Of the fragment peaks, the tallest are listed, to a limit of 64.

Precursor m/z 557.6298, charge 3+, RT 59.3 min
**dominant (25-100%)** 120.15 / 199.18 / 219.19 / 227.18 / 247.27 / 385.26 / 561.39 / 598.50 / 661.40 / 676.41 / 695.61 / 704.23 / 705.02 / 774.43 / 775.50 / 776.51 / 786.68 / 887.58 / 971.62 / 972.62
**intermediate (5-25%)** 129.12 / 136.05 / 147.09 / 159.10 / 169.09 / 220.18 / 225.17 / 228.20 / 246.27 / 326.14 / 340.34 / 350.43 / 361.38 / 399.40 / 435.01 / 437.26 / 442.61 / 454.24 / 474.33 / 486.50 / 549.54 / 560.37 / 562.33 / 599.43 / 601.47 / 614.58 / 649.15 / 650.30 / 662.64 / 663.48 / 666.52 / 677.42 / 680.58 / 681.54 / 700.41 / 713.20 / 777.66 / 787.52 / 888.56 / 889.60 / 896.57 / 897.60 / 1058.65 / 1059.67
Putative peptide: VFQTHSPVVDSIS(fo)VK [90%]
PTMs: formylation on S13 | Elemental formula: C75H119N19O24 | Monoisotopic mass: 1669.8675 Da | Explained intensity: 50% | Cleavages seen: 13 of 14 | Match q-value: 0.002 | Observed mass: 1669.868 Da | Order not shown by the fragments: P7-V8
Peak assignments: 147.09 -> y1 | 246.27 -> y2 | 361.38 -> y3 | 474.33 -> y4 | 561.39 -> y5 | 676.41 -> y6 | 775.50 -> y7 | 971.62 -> y9 | 486.50 -> y9^2 | 1058.65 -> y10 | 598.50 -> y11^2 | 649.15 -> y12^2 | 786.68 -> y14^2 | 247.27 -> b2 | 700.41 -> b6 | 896.57 -> b8 | 219.19 -> a2 | 399.40 -> b7^2 or y11^3 | 120.15 -> F immonium | 562.33 -> y5 M+1 | 677.42 -> y6 M+1 | 776.51 -> y7 M+1 | 897.60 -> b8 M+1 | 972.62 -> y9 M+1 | 1059.67 -> y10 M+1

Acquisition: Protein digestion was performed with trypsin. Instrument: Orbitrap Fusion; fragmentation: HCD. Low-resolution MS/MS; allow 0.5 m/z on fragment masses.